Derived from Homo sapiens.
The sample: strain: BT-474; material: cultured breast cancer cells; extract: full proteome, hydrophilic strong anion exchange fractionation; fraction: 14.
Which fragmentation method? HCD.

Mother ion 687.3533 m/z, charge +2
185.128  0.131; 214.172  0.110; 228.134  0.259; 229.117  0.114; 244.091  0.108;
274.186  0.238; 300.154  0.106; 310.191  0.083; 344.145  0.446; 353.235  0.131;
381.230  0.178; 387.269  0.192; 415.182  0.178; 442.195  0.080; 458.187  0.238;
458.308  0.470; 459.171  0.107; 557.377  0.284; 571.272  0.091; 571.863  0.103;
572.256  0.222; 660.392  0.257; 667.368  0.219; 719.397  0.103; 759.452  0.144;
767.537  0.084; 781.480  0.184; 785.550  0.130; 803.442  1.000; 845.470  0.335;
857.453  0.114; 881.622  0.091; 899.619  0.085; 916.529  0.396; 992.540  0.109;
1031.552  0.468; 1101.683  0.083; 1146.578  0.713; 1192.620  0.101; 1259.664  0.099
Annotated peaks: 274.186 y2 +VR | 387.269 y3 +I | 458.308 y4 +A | 557.377 y5 +V | 803.442 y7 +DM | 916.529 y8 +L | 1031.552 y9 +D | 1146.578 y10 +D | 1259.664 y11 +L | 228.134 b2 +(carb)-AL | 458.187 b4 +DD | 571.272 b5 +L | 185.128 int. AI | 229.117 int. LD | 344.145 int. LDD | 459.171 int. DDLD
Putative peptide: (carb)-ALDDLDMVAIVR
Match confidence: 99%
Runners-up: none
PTMs: carbamylation on the N-terminus
Molecular formula: C58H100N16O20S
Error: -7.3 ppm
Share of listed intensity explained: 61%
Protein: X-ray repair cross-complementing protein 5 (XRCC5, P13010)
Position in protein: 383-394
Taxon: Homo sapiens
Stretches of unproven order: D6-M7, V11-R12